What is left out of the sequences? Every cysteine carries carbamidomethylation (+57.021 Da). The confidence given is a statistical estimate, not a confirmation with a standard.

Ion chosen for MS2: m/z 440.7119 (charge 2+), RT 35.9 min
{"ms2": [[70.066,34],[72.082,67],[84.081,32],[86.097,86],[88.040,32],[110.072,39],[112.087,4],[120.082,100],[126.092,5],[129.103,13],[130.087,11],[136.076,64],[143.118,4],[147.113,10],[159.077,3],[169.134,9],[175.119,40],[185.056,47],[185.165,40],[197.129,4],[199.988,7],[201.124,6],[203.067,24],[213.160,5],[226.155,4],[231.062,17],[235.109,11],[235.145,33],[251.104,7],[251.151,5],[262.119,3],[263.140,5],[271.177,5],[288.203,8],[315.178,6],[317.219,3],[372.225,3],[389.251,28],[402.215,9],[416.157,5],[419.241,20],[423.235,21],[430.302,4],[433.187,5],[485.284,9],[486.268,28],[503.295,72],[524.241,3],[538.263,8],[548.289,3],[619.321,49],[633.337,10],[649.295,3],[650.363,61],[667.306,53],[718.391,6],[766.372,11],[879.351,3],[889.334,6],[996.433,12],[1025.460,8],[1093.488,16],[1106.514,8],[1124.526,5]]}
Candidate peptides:
#1 DDFNTLR, 99%
Molecular formula: C37H57N11O14; Theoretical neutral mass: 879.4086 Da; Error: +0.7 ppm; Matched intensity: 42%; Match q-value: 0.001; Protein: Ribosome-recycling factor (frr, A0A0B7GRI9); Measured neutral mass: 879.409 Da; Stretches of unproven order: none
Fragment assignments: 86.097 -> immonium L/I, 88.040 -> a1, 112.087 -> immonium R-NH3, 120.082 -> immonium F, 175.119 -> y1, 203.067 -> a2, 231.062 -> b2, 262.119 -> int(FN), 271.177 -> y2-NH3, 288.203 -> y2, 372.225 -> y3-NH3, 389.251 -> y3, 485.284 -> y4-H2O, 486.268 -> y4-NH3, 503.295 -> y4, 633.337 -> y5-NH3, 650.363 -> y5

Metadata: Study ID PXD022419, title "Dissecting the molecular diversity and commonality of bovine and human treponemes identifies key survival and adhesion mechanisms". Conditions of this sample: organism: Treponema phagedenis; material: cell pellet. The peptides result from digestion with trypsin. Measured on Q Exactive.